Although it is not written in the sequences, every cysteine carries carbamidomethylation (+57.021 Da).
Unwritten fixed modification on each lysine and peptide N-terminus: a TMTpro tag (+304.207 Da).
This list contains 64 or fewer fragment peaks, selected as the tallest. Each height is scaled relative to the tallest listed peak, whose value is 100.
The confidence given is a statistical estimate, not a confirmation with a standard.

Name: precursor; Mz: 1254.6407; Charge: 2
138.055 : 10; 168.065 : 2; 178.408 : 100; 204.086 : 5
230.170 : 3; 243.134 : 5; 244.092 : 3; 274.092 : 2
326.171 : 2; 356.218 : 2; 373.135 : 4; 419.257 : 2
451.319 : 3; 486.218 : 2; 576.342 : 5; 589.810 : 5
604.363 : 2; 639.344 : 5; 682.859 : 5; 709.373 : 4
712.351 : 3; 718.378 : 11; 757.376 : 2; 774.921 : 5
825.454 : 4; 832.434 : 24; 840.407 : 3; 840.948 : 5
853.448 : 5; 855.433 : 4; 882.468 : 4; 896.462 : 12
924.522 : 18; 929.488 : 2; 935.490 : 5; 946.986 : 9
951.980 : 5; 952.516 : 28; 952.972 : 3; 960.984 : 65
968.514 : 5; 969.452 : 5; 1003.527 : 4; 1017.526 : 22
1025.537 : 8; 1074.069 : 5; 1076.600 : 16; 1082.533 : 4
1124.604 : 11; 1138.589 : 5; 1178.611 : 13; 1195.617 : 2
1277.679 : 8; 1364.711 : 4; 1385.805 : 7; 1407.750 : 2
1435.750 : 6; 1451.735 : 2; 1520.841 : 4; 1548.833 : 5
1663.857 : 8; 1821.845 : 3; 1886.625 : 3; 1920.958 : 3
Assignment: RDNYVPEVSALDQEIIEVD, probability 99%
Modifications: only the fixed ones; Molecular formula: C103[13C]7H175N25[15N]2O39; Precursor mass error: -1.9 ppm; Intensity explained: 55%; Bond coverage: 14 of 18; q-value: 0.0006; Source protein: Small ribosomal subunit protein eS17 (RPS17, P08708); Protein positions: 81-99; Neutral mass: 2507.267 Da; Cleavage: one end was not made by the enzyme; Order not fixed by the main ion series: R1-D2, N3-Y4, P6-E7, V18-D19
Peaks accounted for:
576.34	b(2)
853.45	b(4)
952.52	b(5)
1178.61	b(7)
1277.68	b(8)
1364.71	b(9)
682.86	b(9)^2
1435.75	b(10)
718.38	b(10)^2
1548.83	b(11)
774.92	b(11)^2
1663.86	b(12)
832.43	b(12)^2
896.46	b(13)^2
1920.96	b(14)
960.98	b(14)^2
1017.53	b(15)^2
1074.07	b(16)^2
1138.59	b(17)^2
935.49	b(5)-NH3
709.37	b(10)-H2O^2
951.98	b(14)-H2O^2
825.45	a(4)
924.52	a(5)
1407.75	a(10)
1520.84	a(11)
243.13	int EI
244.09	int DQ
326.17	int VPE
356.22	int EII
373.14	int DQE
486.22	int LDQE

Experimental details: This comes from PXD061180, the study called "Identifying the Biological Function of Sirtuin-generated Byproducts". The sample was sourced from Homo sapiens. Sample conditions: strain: HCT116; material: cell lysate; extract: soluble fraction after 48-58 °C heat gradient; multiplexed treatments: water control, O-acetyl-ADP-ribose, ADP-ribose, nicotinamide, NAD, AMP (1 mM each). Cleavage enzyme: trypsin. Tandem mass spectra were obtained on Orbitrap Fusion Lumos by means of HCD fragmentation.